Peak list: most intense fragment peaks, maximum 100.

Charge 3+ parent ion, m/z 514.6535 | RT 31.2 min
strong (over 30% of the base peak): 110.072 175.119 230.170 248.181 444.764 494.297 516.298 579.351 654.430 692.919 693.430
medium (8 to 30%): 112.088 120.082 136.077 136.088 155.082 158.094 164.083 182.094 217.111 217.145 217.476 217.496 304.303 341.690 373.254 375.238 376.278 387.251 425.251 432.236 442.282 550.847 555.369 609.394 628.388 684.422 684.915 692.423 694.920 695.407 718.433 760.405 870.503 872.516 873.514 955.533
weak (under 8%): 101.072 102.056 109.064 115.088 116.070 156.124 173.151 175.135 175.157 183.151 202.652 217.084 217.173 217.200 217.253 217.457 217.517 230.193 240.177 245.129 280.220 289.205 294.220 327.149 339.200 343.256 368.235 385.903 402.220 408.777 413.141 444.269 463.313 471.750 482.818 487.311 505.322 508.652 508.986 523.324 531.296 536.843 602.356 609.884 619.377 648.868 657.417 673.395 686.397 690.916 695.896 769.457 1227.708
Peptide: (tmt)-K(tmt)GEDVLGPLR, 99%
Modified residues: a TMT 6/10/11-plex tag on the N-terminus and a TMT 6/10/11-plex tag on K1 | Calculated monoisotopic mass: 1540.9343 Da | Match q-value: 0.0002 | Source protein: Methionine--tRNA ligase, cytoplasmic (Mars1, D3Z941) | Taxon: Rattus norvegicus | Measured neutral mass: 1540.939 Da | Residues the ladder does not order: G2-E3, P8-L9
Fragment matches: y1 = 175.119, b4 2+ = 444.764, b7 2+ = 579.351, tag ion = 230.170, y6 = 654.430, b5 2+ = 494.297, imm. R-NH3 = 112.088, b9 2+ = 684.422, b6 2+ = 550.847, y1-NH3 = 158.094, y9 = 955.533, y4 = 442.282, b4-H2O = 870.503, b3 2+ = 387.251, y5 = 555.369, y4-NH3 = 425.251, imm. E = 102.056, parent-NH3 3+ = 508.986, y3-NH3 = 368.235, parent-H2O 3+ = 508.652, y7 = 769.457, b1 2+ = 294.220

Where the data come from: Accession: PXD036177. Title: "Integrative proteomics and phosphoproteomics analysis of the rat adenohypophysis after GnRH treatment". Species of origin: Rattus norvegicus. Proteins were proteolysed with trypsin. Precursors were fragmented using HCD; instrument: Q Exactive HF.